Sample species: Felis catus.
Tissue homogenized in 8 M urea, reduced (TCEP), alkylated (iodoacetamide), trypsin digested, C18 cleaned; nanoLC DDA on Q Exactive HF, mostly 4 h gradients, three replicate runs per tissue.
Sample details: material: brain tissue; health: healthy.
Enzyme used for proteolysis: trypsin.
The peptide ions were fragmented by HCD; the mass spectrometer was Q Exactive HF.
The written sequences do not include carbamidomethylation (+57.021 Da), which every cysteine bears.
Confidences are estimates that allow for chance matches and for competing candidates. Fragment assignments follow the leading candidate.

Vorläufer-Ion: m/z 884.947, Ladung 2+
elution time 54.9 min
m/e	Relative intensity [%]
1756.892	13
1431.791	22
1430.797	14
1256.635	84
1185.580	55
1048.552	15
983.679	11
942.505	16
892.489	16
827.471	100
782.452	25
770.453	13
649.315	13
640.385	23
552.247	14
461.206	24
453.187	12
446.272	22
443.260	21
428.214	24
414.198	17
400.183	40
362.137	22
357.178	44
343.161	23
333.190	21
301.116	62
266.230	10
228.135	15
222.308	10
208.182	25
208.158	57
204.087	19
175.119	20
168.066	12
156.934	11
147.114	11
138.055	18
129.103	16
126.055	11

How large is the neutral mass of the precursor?
1767.879 Da, obtained as 2 × (m/z − 1.00728).

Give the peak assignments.
175.12 is y(1), 228.14 is b(2), 301.12 is NDA internal, 333.19 is y(3), 343.16 is b(3), 357.18 is DAVA internal, 400.18 is NDAV internal, 414.20 is b(4), 446.27 is y(4), 770.45 is y(7), 827.47 is y(8), 942.51 is y(9), 1185.58 is y(11), 1256.64 is y(12)

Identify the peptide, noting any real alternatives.
INDAVANEDGPQVLTGR [99%]

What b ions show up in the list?
b2, b3 and b4.